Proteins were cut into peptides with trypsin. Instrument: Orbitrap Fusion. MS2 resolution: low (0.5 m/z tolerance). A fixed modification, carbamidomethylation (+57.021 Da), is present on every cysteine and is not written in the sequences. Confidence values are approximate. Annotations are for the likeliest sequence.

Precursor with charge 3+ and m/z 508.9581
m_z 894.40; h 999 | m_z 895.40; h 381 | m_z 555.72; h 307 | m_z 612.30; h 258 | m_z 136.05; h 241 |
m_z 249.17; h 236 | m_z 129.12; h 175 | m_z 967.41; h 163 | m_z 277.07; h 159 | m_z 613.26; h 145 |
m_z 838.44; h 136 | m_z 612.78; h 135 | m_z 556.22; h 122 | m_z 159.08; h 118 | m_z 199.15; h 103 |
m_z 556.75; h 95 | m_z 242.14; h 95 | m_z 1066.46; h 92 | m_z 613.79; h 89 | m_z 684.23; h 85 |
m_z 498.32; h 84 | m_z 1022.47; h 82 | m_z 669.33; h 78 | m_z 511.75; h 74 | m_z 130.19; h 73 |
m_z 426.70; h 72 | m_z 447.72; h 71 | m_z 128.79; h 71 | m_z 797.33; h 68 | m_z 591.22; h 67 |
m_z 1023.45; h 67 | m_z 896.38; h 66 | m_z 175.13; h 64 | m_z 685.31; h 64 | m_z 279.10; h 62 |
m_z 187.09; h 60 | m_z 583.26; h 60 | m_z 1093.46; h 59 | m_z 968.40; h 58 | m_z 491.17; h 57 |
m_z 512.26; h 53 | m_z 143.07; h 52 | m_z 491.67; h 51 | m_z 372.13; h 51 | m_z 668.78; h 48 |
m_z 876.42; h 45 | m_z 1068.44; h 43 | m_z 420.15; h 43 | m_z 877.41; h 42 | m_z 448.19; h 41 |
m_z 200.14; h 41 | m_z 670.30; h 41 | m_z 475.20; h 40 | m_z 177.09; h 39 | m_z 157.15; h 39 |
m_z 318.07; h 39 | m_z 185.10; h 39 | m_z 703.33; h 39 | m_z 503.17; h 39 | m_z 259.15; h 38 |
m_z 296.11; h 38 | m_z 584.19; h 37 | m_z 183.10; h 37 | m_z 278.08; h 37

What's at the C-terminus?
Arginine, written R.

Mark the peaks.
* 894.40 = y7
* 895.40 = y7 isotope
* 136.05 = Y immonium
* 249.17 = a2
* 277.07 = b2
* 684.23 = y5
* 1022.47 = y8
* 511.75 = y8++
* 447.72 = y7++
* 797.33 = y6
* 1023.45 = y8 isotope
* 175.13 = y1
* 583.26 = y4
* 372.13 = b3-H2O
* 420.15 = y3
* 259.15 = b2-H2O

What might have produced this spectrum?
IYLLKPLTYMNR (very high, 99%)

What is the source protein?
Peptidyl-tRNA hydrolase (pth, Q110N1), residues 70 to 81.

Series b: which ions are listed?
b2.

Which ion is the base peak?
mz=894.40; ion=y7; description=the last 7 residues (PLTYMNR), charge 1+